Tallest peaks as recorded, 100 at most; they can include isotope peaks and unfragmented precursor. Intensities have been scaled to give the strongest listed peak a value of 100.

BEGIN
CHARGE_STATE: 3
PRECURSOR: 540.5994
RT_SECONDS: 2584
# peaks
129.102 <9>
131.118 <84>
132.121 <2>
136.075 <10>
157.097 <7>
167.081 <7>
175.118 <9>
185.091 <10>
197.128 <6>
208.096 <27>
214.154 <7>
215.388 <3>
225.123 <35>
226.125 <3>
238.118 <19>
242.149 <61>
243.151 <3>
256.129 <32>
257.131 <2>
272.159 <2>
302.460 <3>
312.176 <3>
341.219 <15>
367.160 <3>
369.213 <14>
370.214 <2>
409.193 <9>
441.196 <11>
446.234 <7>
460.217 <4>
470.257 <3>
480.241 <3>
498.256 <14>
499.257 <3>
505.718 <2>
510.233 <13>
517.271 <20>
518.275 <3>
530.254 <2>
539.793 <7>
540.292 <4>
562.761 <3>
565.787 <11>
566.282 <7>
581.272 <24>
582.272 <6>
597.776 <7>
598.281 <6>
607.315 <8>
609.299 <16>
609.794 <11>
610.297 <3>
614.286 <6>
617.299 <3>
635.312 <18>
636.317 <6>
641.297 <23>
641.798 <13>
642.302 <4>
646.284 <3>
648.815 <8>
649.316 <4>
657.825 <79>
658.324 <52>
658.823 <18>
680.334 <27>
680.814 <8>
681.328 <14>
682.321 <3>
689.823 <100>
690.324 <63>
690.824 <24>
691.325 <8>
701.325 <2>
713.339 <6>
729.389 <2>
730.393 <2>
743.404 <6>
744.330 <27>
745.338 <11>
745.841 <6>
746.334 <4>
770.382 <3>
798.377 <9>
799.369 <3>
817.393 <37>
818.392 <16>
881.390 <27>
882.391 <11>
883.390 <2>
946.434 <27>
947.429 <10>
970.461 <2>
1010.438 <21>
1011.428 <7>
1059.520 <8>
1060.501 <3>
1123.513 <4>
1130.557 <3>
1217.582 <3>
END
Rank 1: LQPSALEHYATSM[Oxidation]R (almost certain)
Formula: C69H110N20O23S
Calculated mass: 1618.7773 Da
Matched intensity: 74%
Cleavages seen: 11 of 13
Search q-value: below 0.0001
Observed mass: 1618.776 Da
Residues the ladder does not order: L1-Q2, S12-M13
Peak identities:
- imm. Y, 136.08
- y1, 175.12
- a2, 214.15
- b2-NH3, 225.12
- b2-NH3 M+1, 226.13
- int(PSA-H2O), 238.12
- b2, 242.15
- b2 M+1, 243.15
- int(PSA), 256.13
- int(PSA) M+1, 257.13
- int(SAL), 272.16
- int(PSAL), 369.21
- int(PSAL) M+1, 370.21
- y3, 409.19
- y7++, 441.20
- y4-CH4SO, 446.23
- y12+++, 460.22
- b5-NH3, 480.24
- int(PSALE), 498.26
- int(PSALE) M+1, 499.26
- y8++, 505.72
- y4, 510.23
- y5-CH4SO, 517.27
- y5-CH4SO M+1, 518.28
- y5, 581.27
- y5 M+1, 582.27
- y10++, 597.78
- y10++ M+1, 598.28
- y11-CH4SO++, 609.30
- int(PSALEH), 635.31
- int(PSALEH) M+1, 636.32
- y11++, 641.30
- y11++ M+1, 641.80
- y11++ M+2, 642.30
- y12-CH4SO++, 657.83
- y12-CH4SO++ M+1, 658.32
- y12-CH4SO++ M+2, 658.82
- y6-CH4SO, 680.33
- y12-H2O++, 680.81
- y12++, 689.82
- y12++ M+1, 690.32
- y12++ M+2, 690.82
- y12++ M+3, 691.33
- y6, 744.33
- y6 M+1, 745.34
- y7-CH4SO, 817.39
- y7-CH4SO M+1, 818.39
- y7, 881.39
- y7 M+1, 882.39
- y7 M+2, 883.39
- y8-CH4SO, 946.43
- y8, 1010.44
- y9-CH4SO, 1059.52
- y9, 1123.51
- y10-CH4SO, 1130.56
- y11-CH4SO, 1217.58

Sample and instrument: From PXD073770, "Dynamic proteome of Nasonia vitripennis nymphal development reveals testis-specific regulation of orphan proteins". Species sampled: Nasonia vitripennis. Protease for the digest: trypsin. The instrument in this experiment was Q Exactive HF.